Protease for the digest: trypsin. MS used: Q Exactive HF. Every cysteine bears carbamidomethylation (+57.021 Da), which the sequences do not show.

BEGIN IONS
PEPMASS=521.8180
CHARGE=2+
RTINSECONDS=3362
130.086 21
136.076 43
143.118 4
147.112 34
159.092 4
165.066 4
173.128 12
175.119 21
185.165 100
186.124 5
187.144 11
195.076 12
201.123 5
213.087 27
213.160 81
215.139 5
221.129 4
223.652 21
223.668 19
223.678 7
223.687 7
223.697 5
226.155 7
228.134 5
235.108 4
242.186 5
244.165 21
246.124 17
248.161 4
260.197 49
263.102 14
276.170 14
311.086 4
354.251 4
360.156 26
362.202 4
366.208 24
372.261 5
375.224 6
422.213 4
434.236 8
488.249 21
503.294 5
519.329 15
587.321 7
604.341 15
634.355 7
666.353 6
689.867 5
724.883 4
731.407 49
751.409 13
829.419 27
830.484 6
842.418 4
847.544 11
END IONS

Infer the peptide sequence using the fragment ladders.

For precursor m/z 521.8180 and charge 2+: neutral mass 1041.621 Da.

Series: y; read from: C-terminus; start: water plus a proton (19.018):
y1 147.112: +128.094 = K
y2 244.165: +97.053 = P
y3 372.261: +128.096 = K
y4 519.329: +147.068 = F
y5 634.355: +115.026 = D
y6 731.407: +97.052 = P
y7 830.484: +99.077 = V
What is left from the last y ion to MH+: 212.14 = a mass that would fit L/I + V

These singly charged ions give only part of the sequence: [gap 212.14]VPDFKPK.

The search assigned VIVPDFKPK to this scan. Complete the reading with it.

212.14 = VI (calculated 212.152)
The peptide's calculated mass is 1041.622 Da.

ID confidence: 99%
Interpreted peaks: 130.09 = y1-NH3; 147.11 = y1; 185.17 = a2; 213.09 = PD internal; 213.16 = b2; 226.16 = y2-H2O; 235.11 = DF-CO internal; 244.17 = y2; 263.10 = DF internal; 276.17 = FK internal; 354.25 = y3-H2O; 360.16 = PDF internal; 366.21 = y6^2+; 372.26 = y3; 488.25 = PDFK internal; 519.33 = y4; 634.36 = y5; 731.41 = y6; 830.48 = y7